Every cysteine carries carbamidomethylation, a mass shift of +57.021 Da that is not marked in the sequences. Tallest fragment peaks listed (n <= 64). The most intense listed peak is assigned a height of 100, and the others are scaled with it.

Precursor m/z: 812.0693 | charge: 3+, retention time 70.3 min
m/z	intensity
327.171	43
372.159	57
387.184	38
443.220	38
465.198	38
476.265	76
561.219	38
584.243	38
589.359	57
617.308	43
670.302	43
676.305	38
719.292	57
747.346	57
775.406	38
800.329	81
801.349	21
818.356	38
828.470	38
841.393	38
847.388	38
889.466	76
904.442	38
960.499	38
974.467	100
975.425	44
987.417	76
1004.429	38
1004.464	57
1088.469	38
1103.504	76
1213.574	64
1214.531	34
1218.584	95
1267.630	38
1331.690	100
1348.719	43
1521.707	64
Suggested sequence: KEPSFDNWVIEEANWLTLDK [good, 90%]
PTMs: none
Matched intensity: 31%
Cleavages seen: 7 of 19
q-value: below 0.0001
Protein's organism: Mus musculus
Measured neutral mass: 2433.186 Da
Stretches of unproven order: K1-N7, N14-L16, T17-K20
Peak labels: 476.265 = y4 | 889.466 = y7 | 960.499 = y8 | 1218.584 = y10 | 818.356 = b7 | 1004.429 = b8 | 1103.504 = b9 | 987.417 = b8-NH3 | 372.159 = ANW internal | 561.219 = PSFDN internal

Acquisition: organism=Mus musculus. Recorded for this sample: material: liver. The protein sample was treated with trypsin for digestion. The instrument was TripleTOF 5600.